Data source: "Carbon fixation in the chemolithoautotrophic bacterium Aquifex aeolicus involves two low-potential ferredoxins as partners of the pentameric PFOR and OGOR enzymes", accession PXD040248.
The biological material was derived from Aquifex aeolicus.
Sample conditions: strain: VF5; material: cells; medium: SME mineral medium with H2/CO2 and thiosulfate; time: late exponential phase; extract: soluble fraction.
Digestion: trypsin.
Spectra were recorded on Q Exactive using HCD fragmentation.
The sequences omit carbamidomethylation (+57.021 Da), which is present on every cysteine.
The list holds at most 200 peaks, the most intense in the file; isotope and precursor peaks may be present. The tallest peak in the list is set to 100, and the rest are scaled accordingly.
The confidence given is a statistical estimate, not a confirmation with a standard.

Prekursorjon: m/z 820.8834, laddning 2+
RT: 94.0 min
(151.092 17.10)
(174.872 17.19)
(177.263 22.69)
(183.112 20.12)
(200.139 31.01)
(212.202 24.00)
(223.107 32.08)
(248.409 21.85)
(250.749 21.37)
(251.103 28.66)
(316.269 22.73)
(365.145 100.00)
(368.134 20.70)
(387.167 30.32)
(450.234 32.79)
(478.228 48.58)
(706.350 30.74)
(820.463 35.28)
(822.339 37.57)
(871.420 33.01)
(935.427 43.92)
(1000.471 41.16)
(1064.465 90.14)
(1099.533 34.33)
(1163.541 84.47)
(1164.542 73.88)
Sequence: SYNIVELQDM[Oxidation]AGER (fairly confident)
Mods: oxidation on M10
Theoretical neutral mass: 1639.7512 Da
Precursor error: +0.6 ppm
Explained intensity: 64%
Bonds covered: 5 of 13
Source protein: Glutamate synthase [NADPH] large chain (gltB, O67512)
Location: 572-585
Measured neutral mass: 1639.752 Da
Order not fixed by the main ion series: S1-Y2, L7-R14
Peak assignments: a_2 at 223.107; b_2 at 251.103; b_3 at 365.145; a_4 at 450.234; b_4 at 478.228; b_6 at 706.350; y_8 at 935.427; y_9-CH4SO at 1000.471; y_9 at 1064.465; y_10-CH4SO at 1099.533; y_10 at 1163.541; y_10 isotope at 1164.542